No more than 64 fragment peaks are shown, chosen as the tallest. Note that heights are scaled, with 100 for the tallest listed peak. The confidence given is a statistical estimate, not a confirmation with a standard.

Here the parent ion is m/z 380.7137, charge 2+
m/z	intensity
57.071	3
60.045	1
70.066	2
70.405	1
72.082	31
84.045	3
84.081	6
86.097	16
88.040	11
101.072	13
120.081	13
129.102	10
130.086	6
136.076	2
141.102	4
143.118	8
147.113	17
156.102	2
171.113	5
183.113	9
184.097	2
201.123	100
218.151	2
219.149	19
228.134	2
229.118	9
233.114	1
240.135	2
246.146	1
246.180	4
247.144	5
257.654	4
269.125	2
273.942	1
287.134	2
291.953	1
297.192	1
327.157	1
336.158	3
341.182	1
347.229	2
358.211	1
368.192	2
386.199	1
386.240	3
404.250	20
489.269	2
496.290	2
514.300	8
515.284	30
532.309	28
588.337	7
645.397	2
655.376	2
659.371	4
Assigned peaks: a2 at 201.123, Imm-V at 72.082, y5-NH3 at 515.284, y5 at 532.309, y4 at 404.250, y1 at 147.113, Imm-L/I at 86.097, Imm-Q at 101.072, a1 at 88.040, y1-H2O at 129.102, b2 at 229.118, y5-H2O at 514.300, Imm-K-NH3 at 84.081, y1-NH3 at 130.086, y2 at 246.180, y5-H2O²⁺ at 257.654, Imm-Q-NH3 at 84.045, y4-H2O at 386.240, y6 at 645.397, int(QGT-H2O) at 269.125, int(QGT) at 287.134, y3 at 347.229
Proposed sequence: DLQGTVK (confidence 99%)
Elemental formula: C32H57N9O12 | Precursor error: +0.2 ppm | Cleavages seen: 6 of 6 | Source protein: Lipid/polyisoprenoid-binding YceI-like domain-containing protein (SAMN05444388_101125, A0A1M5FVG6) | Residues: 91-97 | Protein's organism: Flavobacterium johnsoniae | Order not fixed by the main ion series: none

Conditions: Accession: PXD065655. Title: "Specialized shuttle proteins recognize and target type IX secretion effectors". In terms of species, the sample is from Flavobacterium johnsoniae. Sample conditions: strain: CJ1827 (streptomycin-resistant derivative of ATCC 17061); material: cell lysate; medium: Casitone Yeast Extract (CYE); extract: anti-GFP co-immunoprecipitation after DSSO cross-linking. The sample was digested using trypsin. The measurements were made on Q Exactive Plus. Charge deconvolution was applied to those fragments whose charge was readable.